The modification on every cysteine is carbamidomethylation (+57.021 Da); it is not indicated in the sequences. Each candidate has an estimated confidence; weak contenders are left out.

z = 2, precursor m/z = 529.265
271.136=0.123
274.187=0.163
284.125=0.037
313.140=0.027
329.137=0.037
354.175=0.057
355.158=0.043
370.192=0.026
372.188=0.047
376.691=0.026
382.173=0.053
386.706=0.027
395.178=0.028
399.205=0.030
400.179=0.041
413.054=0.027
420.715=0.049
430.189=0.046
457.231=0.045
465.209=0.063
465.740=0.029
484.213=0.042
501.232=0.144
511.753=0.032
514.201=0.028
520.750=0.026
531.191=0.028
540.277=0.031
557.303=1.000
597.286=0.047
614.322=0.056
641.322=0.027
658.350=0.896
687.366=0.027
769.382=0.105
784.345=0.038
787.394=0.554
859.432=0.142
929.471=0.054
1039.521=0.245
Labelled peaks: y5 = 557.303, y6 = 658.350, y7 = 787.394, y2 = 274.187, b6 = 501.232, b4 = 271.136, y7-H2O = 769.382, y9 = 929.471, b5-H2O = 382.173, y8-H2O^2 = 420.715, y3-NH3 = 372.188, b5 = 400.179, b9 = 784.345, PAD internal = 284.125, y5-NH3 = 540.277, y6-NH3 = 641.322, precursor-NH3^2 = 520.750
Proposed sequence: AGAAETPADVR
Estimated confidence: 0.99
Modified residues: none | Bonds covered: 5 of 10 | Source protein: Histidinol dehydrogenase (hisD, Q9A5V1) | Residues: 74-84 | Taxon: Caulobacter vibrioides | Observed mass: 1056.515 Da | Cleavage: one end was not made by the enzyme | Order not shown by the fragments: A1-G2, P7-D9, V10-R11

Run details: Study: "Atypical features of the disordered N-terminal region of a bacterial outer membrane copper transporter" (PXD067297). Sample: Caulobacter vibrioides NA1000. Sample details: strain: NA1000; medium: PYE. The peptides come from proteins digested with trypsin. Instrument of acquisition: timsTOF Pro.